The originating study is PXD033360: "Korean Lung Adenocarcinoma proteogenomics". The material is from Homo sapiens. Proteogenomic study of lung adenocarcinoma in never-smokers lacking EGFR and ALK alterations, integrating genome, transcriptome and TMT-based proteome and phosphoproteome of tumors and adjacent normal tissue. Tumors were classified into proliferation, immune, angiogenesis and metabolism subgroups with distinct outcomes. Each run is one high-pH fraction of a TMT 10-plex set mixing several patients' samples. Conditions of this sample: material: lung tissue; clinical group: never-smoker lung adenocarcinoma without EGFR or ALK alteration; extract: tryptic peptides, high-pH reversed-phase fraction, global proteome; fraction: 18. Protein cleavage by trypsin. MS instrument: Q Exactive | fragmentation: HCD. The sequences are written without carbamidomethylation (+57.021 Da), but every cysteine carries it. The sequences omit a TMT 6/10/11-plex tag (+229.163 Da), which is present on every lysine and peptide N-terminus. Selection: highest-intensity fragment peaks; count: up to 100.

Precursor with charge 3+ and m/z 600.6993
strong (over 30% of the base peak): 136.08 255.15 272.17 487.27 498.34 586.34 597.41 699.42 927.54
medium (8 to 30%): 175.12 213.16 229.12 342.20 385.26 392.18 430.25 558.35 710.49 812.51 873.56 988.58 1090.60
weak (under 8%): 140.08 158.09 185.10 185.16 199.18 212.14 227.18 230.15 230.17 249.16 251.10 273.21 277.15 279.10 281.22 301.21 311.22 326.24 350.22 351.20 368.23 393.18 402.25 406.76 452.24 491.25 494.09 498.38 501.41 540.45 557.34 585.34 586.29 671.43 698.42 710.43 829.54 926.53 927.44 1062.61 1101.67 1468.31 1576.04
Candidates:
  AEGVLLDYLVLLPR	0.99
Modified residues: only the fixed ones; Formula: C82[13C]4H143N18[15N]O22; Theoretical neutral mass: 1799.0760 Da; Precursor mass error: +0.1 ppm; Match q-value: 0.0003; From protein: Laminin subunit alpha-3 (LAMA3, Q16787); Protein positions: 852-865; Observed mass: 1799.076 Da
Peak annotations:
immonium Y 136.08
y1-NH3 158.09
y1 175.12
VL-CO internal 185.16
LL-CO internal 199.18
VL internal 213.16
LL internal 227.18
LD internal 229.12
whole tag 230.17
YL-CO internal 249.16
DY-CO internal 251.10
y2-NH3 255.15
y2 272.17
a1 273.21
YL internal 277.15
DY internal 279.10
b1 301.21
VLL internal 326.24
LLD internal 342.20
y3-NH3 368.23
y3 385.26
LDY internal 392.18
a2 402.25
b2 430.25
b3 487.27
DYLV internal 491.25
y4 498.34
a4 558.35
b4 586.34
y5 597.41
a5 671.43
b5 699.42
y6 710.49
b6 812.51
y7 873.56
b7 927.54
y8 988.58
b8 1090.60
y9 1101.67